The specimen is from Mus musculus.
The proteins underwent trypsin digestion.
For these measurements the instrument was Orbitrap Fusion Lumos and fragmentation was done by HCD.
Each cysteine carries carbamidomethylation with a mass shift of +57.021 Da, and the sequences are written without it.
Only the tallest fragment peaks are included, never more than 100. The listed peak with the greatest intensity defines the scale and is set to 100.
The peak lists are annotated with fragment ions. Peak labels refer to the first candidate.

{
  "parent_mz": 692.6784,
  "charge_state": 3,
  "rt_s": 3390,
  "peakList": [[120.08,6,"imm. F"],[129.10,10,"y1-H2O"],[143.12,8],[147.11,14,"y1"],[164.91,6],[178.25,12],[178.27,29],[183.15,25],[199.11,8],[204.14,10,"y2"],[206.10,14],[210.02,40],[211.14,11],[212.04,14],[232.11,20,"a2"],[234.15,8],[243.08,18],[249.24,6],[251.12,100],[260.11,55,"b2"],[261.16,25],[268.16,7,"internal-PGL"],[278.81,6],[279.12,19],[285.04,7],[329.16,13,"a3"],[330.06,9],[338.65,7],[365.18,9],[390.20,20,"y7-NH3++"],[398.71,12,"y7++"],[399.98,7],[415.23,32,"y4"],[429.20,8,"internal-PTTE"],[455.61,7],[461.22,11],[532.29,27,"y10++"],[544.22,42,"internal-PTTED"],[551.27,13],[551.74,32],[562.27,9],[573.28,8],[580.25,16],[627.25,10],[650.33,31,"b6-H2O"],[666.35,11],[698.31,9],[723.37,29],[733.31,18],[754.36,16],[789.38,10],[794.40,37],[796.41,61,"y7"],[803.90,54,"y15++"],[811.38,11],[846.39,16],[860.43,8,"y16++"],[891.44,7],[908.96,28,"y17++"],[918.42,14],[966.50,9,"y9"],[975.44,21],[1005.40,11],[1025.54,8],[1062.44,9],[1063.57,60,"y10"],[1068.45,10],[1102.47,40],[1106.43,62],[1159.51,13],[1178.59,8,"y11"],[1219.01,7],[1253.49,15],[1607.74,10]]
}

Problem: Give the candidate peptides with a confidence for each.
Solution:
- VCPLPTTEDPGLPFHPNGK | 0.99

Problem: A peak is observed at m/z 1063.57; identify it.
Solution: The annotation at m/z 1063.57 is y10, which stands for the last 10 residues (PGLPFHPNGK), charge 1+.

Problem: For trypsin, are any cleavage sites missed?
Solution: It has none.